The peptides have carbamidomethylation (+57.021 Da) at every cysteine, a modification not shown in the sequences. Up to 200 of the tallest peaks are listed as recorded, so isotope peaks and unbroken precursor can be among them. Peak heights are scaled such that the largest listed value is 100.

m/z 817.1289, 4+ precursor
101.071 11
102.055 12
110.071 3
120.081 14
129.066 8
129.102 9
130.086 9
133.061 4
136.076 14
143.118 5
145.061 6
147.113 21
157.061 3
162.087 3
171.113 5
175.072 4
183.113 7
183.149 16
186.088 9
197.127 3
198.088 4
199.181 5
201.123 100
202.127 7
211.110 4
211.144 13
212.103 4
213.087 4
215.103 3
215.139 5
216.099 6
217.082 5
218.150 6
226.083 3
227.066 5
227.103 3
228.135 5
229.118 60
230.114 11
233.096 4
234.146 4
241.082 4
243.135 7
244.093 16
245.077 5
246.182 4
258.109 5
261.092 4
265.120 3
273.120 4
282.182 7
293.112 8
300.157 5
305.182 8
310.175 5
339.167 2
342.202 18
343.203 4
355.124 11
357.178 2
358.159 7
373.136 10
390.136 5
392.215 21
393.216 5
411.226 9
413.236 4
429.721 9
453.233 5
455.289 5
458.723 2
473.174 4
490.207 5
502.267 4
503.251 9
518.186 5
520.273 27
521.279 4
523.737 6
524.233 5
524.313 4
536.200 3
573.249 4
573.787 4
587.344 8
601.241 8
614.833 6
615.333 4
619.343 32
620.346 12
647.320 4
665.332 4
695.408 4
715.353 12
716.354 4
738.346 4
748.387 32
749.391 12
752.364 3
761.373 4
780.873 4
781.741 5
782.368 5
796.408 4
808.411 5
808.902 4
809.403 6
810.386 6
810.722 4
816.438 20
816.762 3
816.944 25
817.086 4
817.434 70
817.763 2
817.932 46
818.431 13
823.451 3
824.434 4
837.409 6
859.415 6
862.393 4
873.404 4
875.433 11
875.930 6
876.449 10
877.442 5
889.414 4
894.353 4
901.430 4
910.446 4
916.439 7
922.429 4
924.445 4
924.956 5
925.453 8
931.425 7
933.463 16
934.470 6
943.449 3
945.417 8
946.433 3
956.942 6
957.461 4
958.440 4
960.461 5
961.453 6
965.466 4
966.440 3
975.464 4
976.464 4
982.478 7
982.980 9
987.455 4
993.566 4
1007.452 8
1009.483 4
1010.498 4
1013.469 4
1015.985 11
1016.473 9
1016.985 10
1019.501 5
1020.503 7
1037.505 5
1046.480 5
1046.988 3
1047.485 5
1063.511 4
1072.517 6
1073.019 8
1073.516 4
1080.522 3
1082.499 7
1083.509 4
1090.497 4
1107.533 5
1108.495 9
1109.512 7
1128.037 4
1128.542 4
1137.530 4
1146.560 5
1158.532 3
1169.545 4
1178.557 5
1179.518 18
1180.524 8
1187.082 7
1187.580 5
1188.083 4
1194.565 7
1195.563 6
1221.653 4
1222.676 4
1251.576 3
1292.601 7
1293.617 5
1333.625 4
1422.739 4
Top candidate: DIEN(+0.98)QYETQITQIEHEVSSSGQEVQSSAK (60%); DIENQ(+0.98)YETQITQIEHEVSSSGQEVQSSAK (35%)
The peaks do not settle the modification site.
Source protein: Keratin, type I cytoskeletal 9 (KRT9, P35527) | Protein positions: 340-368 | Protein's organism: Homo sapiens | Observed mass: 3264.486 Da
Matched peaks under the best match: 101.07: Imm-Q, 102.06: Imm-E, 110.07: Imm-H, 129.10: y(1)-18, 130.09: y(1)-17, 136.08: Imm-Y, 145.06: internal-SG, 147.11: y(1), 157.06: internal-SS-18, 175.07: internal-SS, 186.09: internal-GQ, 197.13: internal-IT-18, 198.09: internal-QS-18, 201.12: a(2), 202.13: a(2) M+1, 211.11: b(2)-18, 212.10: internal-TQ-18, 215.14: internal-IT, 216.10: internal-QS, 217.08: internal-EN(+0.98)-28, 218.15: y(2), 227.07: internal-EN(+0.98)-18, 228.14: internal-VQ, 229.12: b(2), 230.11: internal-TQ, 243.14: internal-IE, 244.09: internal-N(+0.98)Q, 245.08: internal-EN(+0.98), 258.11: internal-QE, 265.12: internal-YE-28, 273.12: internal-SGQ, 293.11: internal-YE, 305.18: y(3), 310.18: y(6)^2, 339.17: internal-QEV-18, 355.12: internal-EN(+0.98)Q-18, 357.18: internal-QEV, 358.16: b(3), 373.14: internal-EN(+0.98)Q, 392.22: y(4), 393.22: y(4) M+1, 429.72: y(8)-18^2, 458.72: y(9)-17^2, 502.27: y(5)-18, 503.25: y(5)-17, 520.27: y(5), 521.28: y(5) M+1, 536.20: internal-EN(+0.98)QY, 573.25: a(5), 601.24: b(5), 619.34: y(6), 620.35: y(6) M+1, 647.32: y(13)^2, 715.35: y(20)^3, 748.39: y(7), 749.39: y(7) M+1, 859.42: y(8)-17, 876.45: y(8), 901.43: y(17)^2, 916.44: y(9)-17, 922.43: b(15)^2, 933.46: y(9), 934.47: y(9) M+1, 956.94: y(18)-17^2, 965.47: y(18)^2, 1015.99: y(19)^2, 1020.50: y(10), 1063.51: y(20)-18^2, 1072.52: y(20)^2, 1073.02: y(20)^2 M+1, 1073.52: y(20)^2 M+2, 1090.50: y(11)-17, 1107.53: y(11), 1128.04: y(21)-17^2, 1128.54: y(21)-17^2 M+1, 1178.56: y(22)-17^2, 1187.08: y(22)^2, 1187.58: y(22)^2 M+1, 1188.08: y(22)^2 M+2, 1194.57: y(12), 1195.56: y(12) M+1

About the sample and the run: Sample from Homo sapiens. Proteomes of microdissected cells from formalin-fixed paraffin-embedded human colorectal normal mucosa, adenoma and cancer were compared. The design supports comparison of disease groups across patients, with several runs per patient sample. The sample: material: colorectal tissue, microdissected cells (FFPE); clinical group: adenoma. Proteins were proteolysed with trypsin. Spectra were acquired by HCD fragmentation.